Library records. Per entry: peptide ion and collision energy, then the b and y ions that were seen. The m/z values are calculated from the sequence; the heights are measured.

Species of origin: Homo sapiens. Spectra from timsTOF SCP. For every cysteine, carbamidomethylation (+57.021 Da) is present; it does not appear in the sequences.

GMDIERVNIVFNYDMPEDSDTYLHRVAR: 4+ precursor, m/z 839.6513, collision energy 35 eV
BEGIN PEAKS
779.884|100% = y13++
902.918|46% = y15++
458.221|42% = b8++
514.763|37% = b9++
776.385|34% = b13++
899.419|31% = b15++
565.807|28% = y9++
915.435|27% = b8
1115.005|27% = y18++
845.404|26% = y14++
637.832|24% = b11++
508.293|24% = y8++
1164.539|23% = y19++
1041.471|22% = y17++
833.898|21% = b14++
609.323|21% = y10++
345.224|20% = y3
801.392|20% = b7
1028.519|20% = b9
1388.699|20% = b12
564.298|18% = b10++
694.853|17% = b12++
417.180|17% = b4
702.324|16% = b6
501.326|16% = y4
984.449|15% = y16++
731.358|14% = y12++
666.836|14% = y11++
304.096|12% = b3
638.385|10% = y5
546.223|9% = b5
1127.588|7% = b10
1274.656|4% = b11
END PEAKS

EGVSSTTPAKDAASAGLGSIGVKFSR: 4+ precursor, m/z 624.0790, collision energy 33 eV
BEGIN PEAKS
475.775|100% = y9++
693.404|88% = y6
715.842|81% = b16++
560.827|63% = y11++
950.542|57% = y9
675.380|55% = y14++
639.862|53% = y13++
347.206|47% = y6++
403.748|47% = y7++
537.314|47% = y4
710.899|42% = y15++
447.264|40% = y8++
596.346|37% = y12++
636.383|37% = y5
916.505|37% = y19++
651.812|35% = b14++
373.172|35% = b4
532.317|32% = y10++
1120.647|29% = y11
286.140|27% = b3
409.219|26% = y3
806.488|17% = y7
1063.626|14% = y10
893.520|6% = y8
1535.818|6% = y16
END PEAKS

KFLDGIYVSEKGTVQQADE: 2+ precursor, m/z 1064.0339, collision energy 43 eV
BEGIN PEAKS
504.282|100% = b4
590.242|100% = y5
462.183|95% = y4
689.310|64% = y6
837.451|64% = b7
276.171|58% = b2
674.387|50% = b6
936.519|39% = b8
END PEAKS

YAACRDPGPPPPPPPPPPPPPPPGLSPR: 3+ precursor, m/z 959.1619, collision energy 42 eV
BEGIN PEAKS
834.404|100% = b16++
785.877|91% = b15++
494.719|88% = b9++
507.790|83% = y10++
653.369|77% = y13++
820.468|72% = y8
750.422|69% = y15++
591.772|66% = b11++
737.351|66% = b14++
604.843|58% = y12++
847.475|56% = y17++
896.001|52% = y18++
640.298|50% = b12++
688.824|48% = b13++
556.317|47% = y11++
917.520|47% = y9
737.304|39% = b6
891.378|39% = b8
988.431|31% = b9
1208.679|31% = y12
1111.626|30% = y11
543.245|26% = b10++
701.896|26% = y14++
798.948|22% = y16++
1305.731|12% = y13
END PEAKS

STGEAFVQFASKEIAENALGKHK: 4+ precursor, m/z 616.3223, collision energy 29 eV
BEGIN PEAKS
469.288|100% = y4
484.270|78% = y9++
748.415|73% = y14++
712.896|64% = y13++
446.188|58% = b5
375.151|53% = b4
627.312|48% = b12++
767.452|48% = y7
896.495|44% = y8
582.372|34% = y5
967.452|31% = b9
412.267|19% = y3
END PEAKS

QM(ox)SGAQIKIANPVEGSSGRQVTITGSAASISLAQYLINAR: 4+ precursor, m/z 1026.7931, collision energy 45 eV
BEGIN PEAKS
473.283|100% = y4
531.309|92% = y9++
877.489|77% = y7
677.861|74% = b13++
631.367|69% = y11++
749.430|58% = y6
1235.640|53% = b24++
742.382|51% = b14++
363.133|48% = b3
619.250|46% = b6
948.526|46% = y8
1061.610|38% = y9
586.367|30% = y5
973.514|10% = b9
END PEAKS

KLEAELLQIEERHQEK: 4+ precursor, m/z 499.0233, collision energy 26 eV
BEGIN PEAKS
655.347|100% = y10++
598.805|76% = y9++
571.309|69% = b5
534.775|68% = y8++
1068.543|59% = y8
404.214|49% = y3
413.712|47% = y6++
463.271|46% = b8++
684.393|44% = b6
797.477|44% = b7
371.229|39% = b3
955.459|34% = y7
442.266|31% = b4
697.374|26% = y5
711.889|17% = y11++
478.233|6% = y7++
END PEAKS

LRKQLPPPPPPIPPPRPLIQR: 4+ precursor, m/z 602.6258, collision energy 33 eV
BEGIN PEAKS
690.927|100% = y12++
787.980|79% = y14++
642.401|70% = y11++
488.806|65% = y8++
465.798|56% = b8++
417.271|53% = b7++
368.745|51% = b6++
1073.658|45% = y9
537.333|43% = y9++
833.536|36% = b7
398.287|34% = b3
739.454|31% = y13++
526.346|28% = b4
514.324|25% = b9++
639.430|23% = b5
593.875|17% = y10++
879.552|16% = y7
930.588|13% = b8
736.483|11% = b6
END PEAKS

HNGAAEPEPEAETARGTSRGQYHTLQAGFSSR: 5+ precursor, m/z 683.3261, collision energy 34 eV
BEGIN PEAKS
451.205|100% = b5
752.369|71% = y7
580.247|70% = b6
339.154|63% = b7++
624.310|60% = y6
380.168|52% = b4
552.241|46% = b11++
376.688|43% = y7++
452.201|43% = b9++
726.355|43% = y13++
553.273|39% = y5
277.140|37% = y5++
667.286|33% = b13++
252.109|26% = b2
865.453|26% = y8
262.151|21% = y2
349.183|21% = y3
496.251|9% = y4
806.343|7% = b8
END PEAKS

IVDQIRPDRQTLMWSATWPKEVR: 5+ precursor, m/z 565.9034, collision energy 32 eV
BEGIN PEAKS
628.378|100% = y5
274.187|76% = y2
718.404|66% = b12++
314.692|60% = y5++
531.325|49% = y4
493.775|45% = y8++
403.230|36% = y3
407.732|36% = y6++
937.510|34% = b8
695.850|32% = y11++
1073.574|27% = y9
363.219|26% = b6++
456.245|23% = b4
822.483|23% = b7
611.339|21% = b10++
915.505|19% = y7
547.309|16% = b9++
814.457|13% = y6
END PEAKS

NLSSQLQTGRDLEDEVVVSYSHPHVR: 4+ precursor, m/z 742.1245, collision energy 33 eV
BEGIN PEAKS
982.485|100% = y8
1081.554|93% = y9
315.166|90% = b3
402.198|79% = b4
508.299|74% = y4
491.746|65% = y8++
590.815|63% = y10++
762.384|63% = y13++
771.400|63% = b7
895.453|63% = y7
600.802|61% = b11++
826.905|60% = y14++
541.281|59% = y9++
543.289|51% = b10++
732.390|50% = y6
530.257|50% = b5
448.230|48% = y7++
645.358|48% = y5
640.349|40% = y11++
228.134|37% = b2
1180.622|9% = y10
END PEAKS

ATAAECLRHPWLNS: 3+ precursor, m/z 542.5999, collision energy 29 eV
BEGIN PEAKS
505.745|100% = b9++
244.129|98% = b3
591.795|96% = y9++
519.256|78% = y4
554.272|78% = b10++
703.854|76% = b12++
777.878|71% = y13++
873.425|69% = b8
315.166|67% = b4
616.309|60% = y5
727.354|51% = y12++
760.875|49% = b13++
691.835|45% = y11++
656.317|22% = y10++
333.177|11% = y3
END PEAKS